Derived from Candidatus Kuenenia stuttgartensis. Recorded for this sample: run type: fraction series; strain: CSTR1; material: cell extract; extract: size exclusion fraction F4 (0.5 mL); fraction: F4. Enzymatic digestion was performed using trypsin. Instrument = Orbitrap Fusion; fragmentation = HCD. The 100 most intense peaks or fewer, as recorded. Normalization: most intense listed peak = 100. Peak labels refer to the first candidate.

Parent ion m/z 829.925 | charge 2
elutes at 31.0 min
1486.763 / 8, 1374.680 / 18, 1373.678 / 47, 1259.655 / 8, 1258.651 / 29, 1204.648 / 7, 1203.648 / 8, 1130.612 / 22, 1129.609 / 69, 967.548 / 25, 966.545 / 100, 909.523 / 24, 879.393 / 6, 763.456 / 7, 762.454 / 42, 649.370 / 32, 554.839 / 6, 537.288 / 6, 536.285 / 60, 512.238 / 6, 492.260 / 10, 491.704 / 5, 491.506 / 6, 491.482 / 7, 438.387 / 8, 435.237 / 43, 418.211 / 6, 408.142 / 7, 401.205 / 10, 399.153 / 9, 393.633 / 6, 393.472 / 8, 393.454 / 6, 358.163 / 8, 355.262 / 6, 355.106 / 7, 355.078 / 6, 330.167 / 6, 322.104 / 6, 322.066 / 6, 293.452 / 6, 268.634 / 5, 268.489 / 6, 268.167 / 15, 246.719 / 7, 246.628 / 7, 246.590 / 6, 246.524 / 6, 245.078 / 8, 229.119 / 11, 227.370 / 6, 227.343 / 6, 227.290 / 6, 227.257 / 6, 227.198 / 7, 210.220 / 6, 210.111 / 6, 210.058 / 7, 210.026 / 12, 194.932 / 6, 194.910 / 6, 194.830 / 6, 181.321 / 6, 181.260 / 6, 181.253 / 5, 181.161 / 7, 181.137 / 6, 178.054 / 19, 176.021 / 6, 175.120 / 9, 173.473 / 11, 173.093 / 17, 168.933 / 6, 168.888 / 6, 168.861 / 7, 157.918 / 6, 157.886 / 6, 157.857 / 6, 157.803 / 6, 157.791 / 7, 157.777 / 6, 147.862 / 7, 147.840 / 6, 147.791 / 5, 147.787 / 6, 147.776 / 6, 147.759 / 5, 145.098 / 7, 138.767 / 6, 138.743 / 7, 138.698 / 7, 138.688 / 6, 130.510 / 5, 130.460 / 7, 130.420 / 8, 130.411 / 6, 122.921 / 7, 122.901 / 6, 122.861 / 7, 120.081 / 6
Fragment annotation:
120.081,F immonium
145.098,a2
173.093,b2
175.120,y1
229.119,int(ID)
245.078,int(DE)
268.167,b3-H2O
330.167,int(TID)
358.163,int(IDE)
401.205,b4
408.142,int(DEY)
418.211,y3-NH3
435.237,y3
512.238,b5-H2O
536.285,y4
537.288,y4 13C
649.370,y5
762.454,y6
763.456,y6 13C
879.393,b8-H2O
909.523,y7
966.545,y8
967.548,y8 13C
1129.609,y9
1130.612,y9 13C
1258.651,y10
1259.655,y10 13C
1373.678,y11
1374.680,y11 13C
1486.763,y12
Interpretation: ATIDEYGFLITPYR
Assignment confidence: high, 99%
Modified residues: none
Formula: C78H115N17O23
Theoretical neutral mass: 1657.8352 Da
Bonds covered: 11 of 13
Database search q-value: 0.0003
Source protein: DNA-directed RNA polymerase subunit beta (rpoB, Q1Q128)
Position in protein: 511-524
Precursor neutral mass: 1657.835 Da
Cleavage: one end was not made by the enzyme
Stretches of unproven order: A1-T2, P12-Y13